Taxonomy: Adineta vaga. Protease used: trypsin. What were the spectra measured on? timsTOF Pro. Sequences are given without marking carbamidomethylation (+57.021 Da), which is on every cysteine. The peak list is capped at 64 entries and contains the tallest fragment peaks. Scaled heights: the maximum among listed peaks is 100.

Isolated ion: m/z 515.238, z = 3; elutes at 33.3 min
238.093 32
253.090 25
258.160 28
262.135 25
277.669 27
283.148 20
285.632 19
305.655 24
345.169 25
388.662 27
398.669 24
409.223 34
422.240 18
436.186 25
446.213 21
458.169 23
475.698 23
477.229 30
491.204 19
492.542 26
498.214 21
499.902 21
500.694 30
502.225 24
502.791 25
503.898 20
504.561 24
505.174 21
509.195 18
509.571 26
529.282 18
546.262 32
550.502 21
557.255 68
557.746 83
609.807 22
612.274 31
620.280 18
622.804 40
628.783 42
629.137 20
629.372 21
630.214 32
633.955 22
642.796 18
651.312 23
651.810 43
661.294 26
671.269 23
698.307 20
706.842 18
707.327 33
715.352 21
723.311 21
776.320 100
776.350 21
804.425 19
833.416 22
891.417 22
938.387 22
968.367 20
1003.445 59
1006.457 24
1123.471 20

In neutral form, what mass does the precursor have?
The calculation (m/z − 1.00728) × 3 returns 1542.692 Da.

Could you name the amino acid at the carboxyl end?
Lysine [K].

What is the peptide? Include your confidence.
#1 NQGLQNIDDHFDK (confidence 90%)

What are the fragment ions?
262.14 [y_2]; 546.26 [y_4]; 661.29 [y_5]; 776.32 [y_6]; 388.66 [y_6^2+]; 1003.45 [y_8]; 502.23 [y_8^2+]; 622.80 [y_10^2+]; 651.31 [y_11^2+]; 715.35 [y_12^2+]; 477.23 [y_12^3+]; 557.26 [y_9-H2O^2+]; 557.75 [y_9-NH3^2+]; 642.80 [y_11-NH3^2+]; 509.57 [prec-NH3^3+]